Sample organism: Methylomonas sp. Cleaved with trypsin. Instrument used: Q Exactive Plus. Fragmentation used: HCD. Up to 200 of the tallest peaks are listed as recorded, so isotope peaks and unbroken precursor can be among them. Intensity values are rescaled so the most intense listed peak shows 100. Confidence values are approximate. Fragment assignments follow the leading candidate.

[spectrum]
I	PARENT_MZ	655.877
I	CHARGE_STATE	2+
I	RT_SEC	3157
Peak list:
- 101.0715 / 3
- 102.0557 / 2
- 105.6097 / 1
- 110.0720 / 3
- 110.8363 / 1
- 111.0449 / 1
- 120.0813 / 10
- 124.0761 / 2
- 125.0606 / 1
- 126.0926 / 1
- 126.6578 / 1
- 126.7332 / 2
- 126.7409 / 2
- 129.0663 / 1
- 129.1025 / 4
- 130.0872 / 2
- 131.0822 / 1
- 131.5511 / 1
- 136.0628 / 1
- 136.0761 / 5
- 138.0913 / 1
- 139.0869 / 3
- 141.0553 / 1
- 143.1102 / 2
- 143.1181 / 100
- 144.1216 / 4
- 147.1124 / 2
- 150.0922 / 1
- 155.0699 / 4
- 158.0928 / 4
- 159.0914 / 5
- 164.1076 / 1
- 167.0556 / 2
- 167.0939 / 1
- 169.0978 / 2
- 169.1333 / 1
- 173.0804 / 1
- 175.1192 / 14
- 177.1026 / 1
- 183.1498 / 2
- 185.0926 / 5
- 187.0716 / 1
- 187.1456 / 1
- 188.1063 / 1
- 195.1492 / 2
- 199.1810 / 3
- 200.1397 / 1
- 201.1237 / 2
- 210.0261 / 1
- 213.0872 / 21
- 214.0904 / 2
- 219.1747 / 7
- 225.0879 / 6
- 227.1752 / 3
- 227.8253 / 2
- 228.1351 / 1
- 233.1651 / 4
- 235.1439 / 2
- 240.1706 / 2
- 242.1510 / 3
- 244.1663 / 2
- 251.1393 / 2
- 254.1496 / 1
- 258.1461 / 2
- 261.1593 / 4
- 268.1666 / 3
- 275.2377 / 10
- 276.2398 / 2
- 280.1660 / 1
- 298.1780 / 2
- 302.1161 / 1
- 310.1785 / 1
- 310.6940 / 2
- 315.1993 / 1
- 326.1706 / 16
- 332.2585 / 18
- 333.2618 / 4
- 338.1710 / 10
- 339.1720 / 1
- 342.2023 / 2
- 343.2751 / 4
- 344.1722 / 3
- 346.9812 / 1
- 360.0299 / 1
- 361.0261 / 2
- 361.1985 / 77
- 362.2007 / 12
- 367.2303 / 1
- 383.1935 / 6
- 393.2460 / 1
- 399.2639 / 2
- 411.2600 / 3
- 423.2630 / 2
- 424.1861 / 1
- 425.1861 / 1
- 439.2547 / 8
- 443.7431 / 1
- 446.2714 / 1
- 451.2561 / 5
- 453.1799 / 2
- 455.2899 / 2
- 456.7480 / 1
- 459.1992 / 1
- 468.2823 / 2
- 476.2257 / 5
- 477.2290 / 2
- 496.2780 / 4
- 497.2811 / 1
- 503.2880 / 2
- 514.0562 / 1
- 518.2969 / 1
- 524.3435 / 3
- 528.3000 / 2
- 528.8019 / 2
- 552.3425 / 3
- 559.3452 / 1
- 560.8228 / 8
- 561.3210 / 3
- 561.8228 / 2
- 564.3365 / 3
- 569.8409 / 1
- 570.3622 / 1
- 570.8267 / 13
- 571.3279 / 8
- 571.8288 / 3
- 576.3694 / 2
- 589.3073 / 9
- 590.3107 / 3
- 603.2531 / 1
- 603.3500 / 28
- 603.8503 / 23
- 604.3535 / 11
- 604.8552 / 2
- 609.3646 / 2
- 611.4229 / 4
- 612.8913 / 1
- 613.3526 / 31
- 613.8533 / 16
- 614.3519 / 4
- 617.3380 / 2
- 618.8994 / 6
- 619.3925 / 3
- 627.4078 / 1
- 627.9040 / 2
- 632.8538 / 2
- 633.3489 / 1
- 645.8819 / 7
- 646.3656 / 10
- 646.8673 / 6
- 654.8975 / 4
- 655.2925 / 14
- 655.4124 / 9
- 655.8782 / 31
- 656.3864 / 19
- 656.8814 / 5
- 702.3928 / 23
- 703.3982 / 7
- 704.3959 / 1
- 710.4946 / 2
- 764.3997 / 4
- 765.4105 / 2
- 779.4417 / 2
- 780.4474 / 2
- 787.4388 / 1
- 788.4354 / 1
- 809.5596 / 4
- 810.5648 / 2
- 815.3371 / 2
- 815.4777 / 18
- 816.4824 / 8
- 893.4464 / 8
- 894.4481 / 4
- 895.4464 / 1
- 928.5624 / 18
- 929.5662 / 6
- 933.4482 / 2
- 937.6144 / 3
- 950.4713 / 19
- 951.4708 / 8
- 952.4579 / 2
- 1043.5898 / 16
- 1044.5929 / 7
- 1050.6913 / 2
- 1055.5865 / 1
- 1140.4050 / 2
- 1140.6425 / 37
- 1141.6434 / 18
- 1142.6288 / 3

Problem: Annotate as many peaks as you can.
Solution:
- 143.1181: a1
- 144.1216: a1 13C
- 158.0928: y1-NH3
- 159.0914: Imm-W
- 175.1192: y1
- 185.0926: internal-PD-CO
- 199.1810: internal-IL-CO
- 213.0872: internal-PD
- 214.0904: internal-PD 13C
- 227.1752: internal-IL
- 240.1706: a2
- 268.1666: b2
- 302.1161: internal-DW
- 326.1706: internal-PDI
- 342.2023: internal-DIL
- 344.1722: y2-NH3
- 361.1985: y2
- 362.2007: y2 13C
- 383.1935: b3
- 439.2547: internal-PDIL
- 455.2899: internal-DILL
- 459.1992: y3-NH3
- 468.2823: a4
- 476.2257: y3
- 477.2290: y3 13C
- 496.2780: b4
- 497.2811: b4 13C
- 552.3425: internal-PDILL
- 570.8267: y9(2+)
- 571.3279: y9(2+) 13C
- 571.8288: y9(2+) 13C2
- 589.3073: y4
- 590.3107: y4 13C
- 609.3646: b5
- 655.8782: precursor(2+)
- 702.3928: y5
- 703.3982: y5 13C
- 704.3959: y5 13C2
- 815.4777: y6
- 816.4824: y6 13C
- 928.5624: y7
- 929.5662: y7 13C
- 1043.5898: y8
- 1044.5929: y8 13C
- 1140.6425: y9
- 1141.6434: y9 13C

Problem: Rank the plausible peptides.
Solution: (cam)-LPDILLLDWR (good)